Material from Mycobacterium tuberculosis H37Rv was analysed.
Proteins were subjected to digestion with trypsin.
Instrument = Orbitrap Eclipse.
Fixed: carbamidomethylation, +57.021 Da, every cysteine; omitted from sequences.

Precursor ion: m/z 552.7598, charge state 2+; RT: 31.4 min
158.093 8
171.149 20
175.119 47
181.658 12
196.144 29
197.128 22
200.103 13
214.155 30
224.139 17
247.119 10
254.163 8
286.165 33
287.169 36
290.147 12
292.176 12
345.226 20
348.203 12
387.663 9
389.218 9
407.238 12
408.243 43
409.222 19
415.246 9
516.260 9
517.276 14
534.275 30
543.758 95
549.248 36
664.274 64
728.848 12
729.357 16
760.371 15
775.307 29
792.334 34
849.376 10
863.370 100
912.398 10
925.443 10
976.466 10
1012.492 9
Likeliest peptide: QLAQDCVDR [very high, 99%]
PTMs: only the fixed ones
Theoretical neutral mass: 1103.5030 Da
Precursor error: +1.9 ppm
Intensity explained: 55%
Cleavages seen: 8 of 8
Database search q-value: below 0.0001
From protein: Carboxylesterase B (caeB, P9WHR5)
Location: 188-196
Species: Mycobacterium tuberculosis
Neutral mass: 1103.505 Da
Order not shown by the fragments: none
Annotation: {"158.093": "y1-NH3", "175.119": "y1", "200.103": "internal-AQ", "214.155": "a2", "224.139": "b2-H2O", "290.147": "y2", "387.663": "y6-H2O 2+", "389.218": "y3", "543.758": "precursor-H2O 2+", "549.248": "y4", "664.274": "y5", "775.307": "y6-NH3", "792.334": "y6", "863.370": "y7", "912.398": "b8-H2O", "976.466": "y8"}